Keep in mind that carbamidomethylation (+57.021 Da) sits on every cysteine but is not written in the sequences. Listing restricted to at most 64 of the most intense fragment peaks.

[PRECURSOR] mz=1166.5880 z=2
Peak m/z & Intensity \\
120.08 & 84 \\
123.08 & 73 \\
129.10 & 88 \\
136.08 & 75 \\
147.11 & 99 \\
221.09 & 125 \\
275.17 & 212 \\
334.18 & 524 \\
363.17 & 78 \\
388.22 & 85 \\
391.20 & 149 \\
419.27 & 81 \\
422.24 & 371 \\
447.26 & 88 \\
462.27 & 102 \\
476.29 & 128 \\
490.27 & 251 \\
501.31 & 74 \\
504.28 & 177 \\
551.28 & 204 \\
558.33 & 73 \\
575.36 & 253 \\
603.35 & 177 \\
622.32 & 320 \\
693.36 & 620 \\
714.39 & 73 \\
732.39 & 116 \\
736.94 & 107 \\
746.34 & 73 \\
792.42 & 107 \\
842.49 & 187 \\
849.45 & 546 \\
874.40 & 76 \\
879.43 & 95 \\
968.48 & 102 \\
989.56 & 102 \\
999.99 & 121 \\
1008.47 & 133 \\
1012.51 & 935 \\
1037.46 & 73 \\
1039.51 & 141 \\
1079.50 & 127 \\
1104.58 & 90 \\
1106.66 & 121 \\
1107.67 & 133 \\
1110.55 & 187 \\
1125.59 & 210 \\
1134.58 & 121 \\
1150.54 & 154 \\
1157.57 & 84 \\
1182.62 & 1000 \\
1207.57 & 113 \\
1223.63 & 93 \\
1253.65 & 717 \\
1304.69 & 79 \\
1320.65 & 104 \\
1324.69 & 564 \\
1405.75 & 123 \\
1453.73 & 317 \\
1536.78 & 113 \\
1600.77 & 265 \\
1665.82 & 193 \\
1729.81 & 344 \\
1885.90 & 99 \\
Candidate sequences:
1. YGILGVEM(ox)EAAGIYGVAAEFGAK, probability 0.90
Modifications: oxidation on M8 | Chemical formula: C106H162N24O33S | Calculated mass: 2331.1457 Da | Mass error: +6.8 ppm | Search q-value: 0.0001 | Order taken from the database: Y1-G2, G21-A22
Fragment annotation: 120.08 -> imm F, 129.10 -> y1-18, 136.08 -> imm Y, 147.11 -> y1, 221.09 -> b2, 275.17 -> y3, 334.18 -> b3, 391.20 -> internal-GIYG, 419.27 -> a4, 422.24 -> y4, 447.26 -> b4, 476.29 -> a5, 504.28 -> b5, 551.28 -> y5, 575.36 -> a6, 603.35 -> b6, 622.32 -> y6, 693.36 -> y7, 714.39 -> b7-18, 732.39 -> b7, 792.42 -> y8, 849.45 -> y9, 879.43 -> b8, 999.99 -> y20^2, 1008.47 -> b9, 1012.51 -> y10, 1079.50 -> b10, 1125.59 -> y11, 1134.58 -> prec-64^2, 1150.54 -> b11, 1157.57 -> prec-18^2, 1182.62 -> y12, 1207.57 -> b12, 1253.65 -> y13, 1320.65 -> b13, 1324.69 -> y14, 1453.73 -> y15, 1536.78 -> y16-64, 1600.77 -> y16, 1665.82 -> y17-64, 1729.81 -> y17, 1885.90 -> y19

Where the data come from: The proteins underwent trypsin digestion. MS/MS on Orbitrap Exploris 480, fragmentation by HCD.